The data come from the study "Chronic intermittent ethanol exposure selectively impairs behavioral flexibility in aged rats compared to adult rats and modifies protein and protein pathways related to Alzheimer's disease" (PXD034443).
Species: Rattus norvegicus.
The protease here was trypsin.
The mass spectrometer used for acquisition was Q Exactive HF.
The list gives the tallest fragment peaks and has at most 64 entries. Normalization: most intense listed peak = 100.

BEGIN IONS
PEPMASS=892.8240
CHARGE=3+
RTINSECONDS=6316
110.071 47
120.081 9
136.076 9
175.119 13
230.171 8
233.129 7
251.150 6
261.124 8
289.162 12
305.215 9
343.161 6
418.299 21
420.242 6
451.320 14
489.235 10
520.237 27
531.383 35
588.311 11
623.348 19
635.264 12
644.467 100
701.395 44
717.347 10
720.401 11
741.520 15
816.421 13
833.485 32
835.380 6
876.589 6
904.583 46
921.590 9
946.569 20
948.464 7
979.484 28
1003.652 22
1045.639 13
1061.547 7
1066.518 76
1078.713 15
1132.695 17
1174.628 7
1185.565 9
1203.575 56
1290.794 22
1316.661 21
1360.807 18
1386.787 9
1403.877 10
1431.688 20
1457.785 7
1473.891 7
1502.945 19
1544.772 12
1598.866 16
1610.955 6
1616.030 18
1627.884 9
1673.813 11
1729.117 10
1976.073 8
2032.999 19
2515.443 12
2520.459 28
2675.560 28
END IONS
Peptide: [TMTpro]-LILPYVELDLHSYDLGIENR
Confidence: 0.99
Other candidates: none found
Modifications: a TMTpro tag on the N-terminus | Chemical formula: C117[13C]7H195N27[15N]2O36 | Calculated monoisotopic mass: 2675.4495 Da | Explained intensity: 65% | Backbone bonds with an ion: 17 of 19 | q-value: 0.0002 | Protein match: Isocitrate dehydrogenase [NADP] cytoplasmic (Idh1, P41562) | Protein's organism: Rattus norvegicus | Neutral mass: 2675.450 Da | Order not fixed by the main ion series: G16-E18
Annotated peaks: 175.119 is y1; 289.162 is y2; 588.311 is y5; 701.395 is y6; 816.421 is y7; 979.484 is y8; 1066.518 is y9; 1203.575 is y10; 1316.661 is y11; 1431.688 is y12; 1544.772 is y13; 1673.813 is y14; 2032.999 is y17; 418.299 is b1; 531.383 is b2; 644.467 is b3; 741.520 is b4; 904.583 is b5; 1003.652 is b6; 1132.695 is b7; 1360.807 is b9; 1473.891 is b10; 1610.955 is b11; 1976.073 is b14; 1185.565 is y10-H2O; 876.589 is a5; 233.129 is int. PY-CO; 251.150 is int. LH; 261.124 is int. PY; 489.235 is int. PYVE; 717.347 is int. PYVELD; 110.071 is H immonium; 136.076 is Y immonium; 305.215 is cleaved tag